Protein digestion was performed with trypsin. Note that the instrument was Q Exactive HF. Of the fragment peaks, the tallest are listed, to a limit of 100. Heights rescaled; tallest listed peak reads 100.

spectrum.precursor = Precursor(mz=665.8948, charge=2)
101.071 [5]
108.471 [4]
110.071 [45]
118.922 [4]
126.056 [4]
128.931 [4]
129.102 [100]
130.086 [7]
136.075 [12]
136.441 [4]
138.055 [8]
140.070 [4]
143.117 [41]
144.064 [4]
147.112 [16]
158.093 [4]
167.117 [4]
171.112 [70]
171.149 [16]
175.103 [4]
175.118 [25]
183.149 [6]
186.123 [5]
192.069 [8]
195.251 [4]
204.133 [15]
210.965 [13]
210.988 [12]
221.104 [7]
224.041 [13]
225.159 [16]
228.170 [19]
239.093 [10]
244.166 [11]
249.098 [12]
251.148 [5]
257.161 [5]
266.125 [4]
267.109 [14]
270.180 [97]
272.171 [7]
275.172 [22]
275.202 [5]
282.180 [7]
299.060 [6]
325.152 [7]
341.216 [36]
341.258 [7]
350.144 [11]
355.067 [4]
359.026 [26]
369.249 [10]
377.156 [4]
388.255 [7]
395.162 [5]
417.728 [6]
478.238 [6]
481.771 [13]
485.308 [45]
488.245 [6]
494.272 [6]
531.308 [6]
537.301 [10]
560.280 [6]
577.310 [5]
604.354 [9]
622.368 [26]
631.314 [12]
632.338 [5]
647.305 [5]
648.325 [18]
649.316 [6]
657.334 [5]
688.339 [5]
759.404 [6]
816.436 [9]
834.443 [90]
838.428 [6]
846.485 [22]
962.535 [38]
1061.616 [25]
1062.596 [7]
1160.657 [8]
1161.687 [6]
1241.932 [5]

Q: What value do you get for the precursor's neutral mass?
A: Neutral mass = 2 × (m/z − 1.00728) = 1329.775 Da.

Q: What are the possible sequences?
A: AVVVKPDHPLAGK
Confidence: 0.99

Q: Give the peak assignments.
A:
- 147.112: y1
- 204.133: y2
- 275.172: y3
- 388.255: y4
- 485.308: y5
- 622.368: y6
- 834.443: y8
- 417.728: y8²⁺
- 962.535: y9
- 481.771: y9²⁺
- 1061.616: y10
- 531.308: y10²⁺
- 171.112: b2
- 270.180: b3
- 369.249: b4
- 846.485: b8
- 129.102: y1-H2O
- 130.086: y1-NH3
- 186.123: y2-H2O
- 257.161: y3-H2O
- 816.436: y8-H2O
- 143.117: a2
- 228.170: int. VK
- 282.180: int. PLA
- 350.144: int. PDH
- 478.238: int. KPDH
- 560.280: int. PDHPL
- 110.071: imm H

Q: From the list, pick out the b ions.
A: b2, b3, b4 and b8.

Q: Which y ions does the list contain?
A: y1, y2, y3, y4, y5, y6, y8, y9 and y10.

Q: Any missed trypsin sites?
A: No missed sites.

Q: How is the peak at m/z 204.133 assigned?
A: m/z 204.133 is due to y2, that is, the last 2 residues (GK), charge 1+.